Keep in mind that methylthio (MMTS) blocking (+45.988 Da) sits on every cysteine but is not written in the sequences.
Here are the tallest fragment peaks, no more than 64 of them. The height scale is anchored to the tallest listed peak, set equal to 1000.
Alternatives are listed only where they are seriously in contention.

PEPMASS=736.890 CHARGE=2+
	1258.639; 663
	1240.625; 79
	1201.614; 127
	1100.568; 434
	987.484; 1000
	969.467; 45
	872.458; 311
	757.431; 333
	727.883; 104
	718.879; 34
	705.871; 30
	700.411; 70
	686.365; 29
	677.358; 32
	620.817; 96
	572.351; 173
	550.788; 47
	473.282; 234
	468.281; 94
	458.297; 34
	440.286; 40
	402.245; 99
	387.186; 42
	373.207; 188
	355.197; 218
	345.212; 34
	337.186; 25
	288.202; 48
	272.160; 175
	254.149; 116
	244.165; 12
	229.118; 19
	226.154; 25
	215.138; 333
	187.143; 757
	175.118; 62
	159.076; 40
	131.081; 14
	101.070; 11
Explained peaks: Q immonium at 101.070 | internal GT-CO at 131.081 | internal GT at 159.076 | y1 at 175.118 | a2 at 187.143 | b2 at 215.138 | internal ID at 229.118 | a3 at 244.165 | b3-H2O at 254.149 | b3 at 272.160 | y2 at 288.202 | a4 at 345.212 | b4-H2O at 355.197 | b4 at 373.207 | internal GTID at 387.186 | y3 at 402.245 | b5-H2O at 468.281 | y4 at 473.282 | y10^2 at 550.788 | y5 at 572.351 | y12-H2O^2 at 620.817 | y13-H2O^2 at 677.358 | y13^2 at 686.365 | y6 at 700.411 | precursor-H2O^2 at 727.883 | y7 at 757.431 | y8 at 872.458 | y9-H2O at 969.467 | y9 at 987.484 | y10 at 1100.568 | y11 at 1201.614 | y12-H2O at 1240.625 | y12 at 1258.639
Assignment: TLGTIDDGQVANIR
Certainty: 99%
Elemental formula: C61H105N19O23 | Observed mass: 1471.765 Da | Specificity: one end was not made by the enzyme

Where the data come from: Proteins were proteolysed with trypsin. Which instrument? LTQ Orbitrap Elite.